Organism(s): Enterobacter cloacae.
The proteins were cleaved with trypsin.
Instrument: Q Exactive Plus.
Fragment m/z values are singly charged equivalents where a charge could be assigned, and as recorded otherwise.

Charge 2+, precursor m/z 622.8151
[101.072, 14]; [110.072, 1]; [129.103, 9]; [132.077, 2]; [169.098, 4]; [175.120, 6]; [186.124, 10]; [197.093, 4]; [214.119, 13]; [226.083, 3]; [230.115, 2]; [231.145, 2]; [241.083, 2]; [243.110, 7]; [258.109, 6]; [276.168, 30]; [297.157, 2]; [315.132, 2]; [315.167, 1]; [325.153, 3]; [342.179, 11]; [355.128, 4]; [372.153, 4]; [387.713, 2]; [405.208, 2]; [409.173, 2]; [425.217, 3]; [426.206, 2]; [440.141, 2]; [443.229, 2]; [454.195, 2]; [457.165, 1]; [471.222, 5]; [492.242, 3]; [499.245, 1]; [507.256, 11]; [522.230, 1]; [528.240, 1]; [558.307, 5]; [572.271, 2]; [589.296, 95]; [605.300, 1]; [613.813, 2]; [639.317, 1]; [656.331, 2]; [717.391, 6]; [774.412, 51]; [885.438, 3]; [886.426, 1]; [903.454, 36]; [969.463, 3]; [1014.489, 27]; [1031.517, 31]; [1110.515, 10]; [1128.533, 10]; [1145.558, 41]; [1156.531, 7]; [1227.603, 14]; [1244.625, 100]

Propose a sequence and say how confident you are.
VNQEGKPSETR
Match confidence: near certain
Next best: none in contention

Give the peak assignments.
1244.625 = precursor | 589.296 = y5 | 774.412 = y7 | 1145.558 = y10 | 903.454 = y8 | 1031.517 = y9 | 276.168 = y2 | 1014.489 = y9-NH3 | 101.072 = imm Q | 214.119 = b2 | 507.256 = y9-H2O++ | 342.179 = b3 | 1128.533 = y10-NH3 | 186.124 = a2 | 243.110 = int NQ | 175.120 = y1 | 717.391 = y6 | 258.109 = int QE | 471.222 = b4 | 197.093 = b2-NH3 | 372.153 = int NQE | 325.153 = b3-NH3 | 492.242 = y4 | 969.463 = b9 | 885.438 = y8-H2O | 443.229 = y8-H2O++ | 572.271 = y5-NH3 | 297.157 = int EGK-H2O | 454.195 = b4-NH3 | 613.813 = precursor-H2O++ | 230.115 = int QE-CO | 315.132 = int QEG | 405.208 = y3 | 387.713 = y7++ | 656.331 = b6 | 639.317 = b6-NH3 | 315.167 = int EGK | 528.240 = b5 | 886.426 = y8-NH3

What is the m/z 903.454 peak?
m/z 903.454, ion y8, the last 8 residues (EGKPSETR), charge 1+.

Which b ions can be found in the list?
b2, b3, b4, b5, b6 and b9.

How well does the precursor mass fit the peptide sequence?
From the calculated m/z, 622.8151, an error of 0.0 ppm follows.

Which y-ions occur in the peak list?
y1, y2, y3, y4, y5, y6, y7, y8, y9 and y10.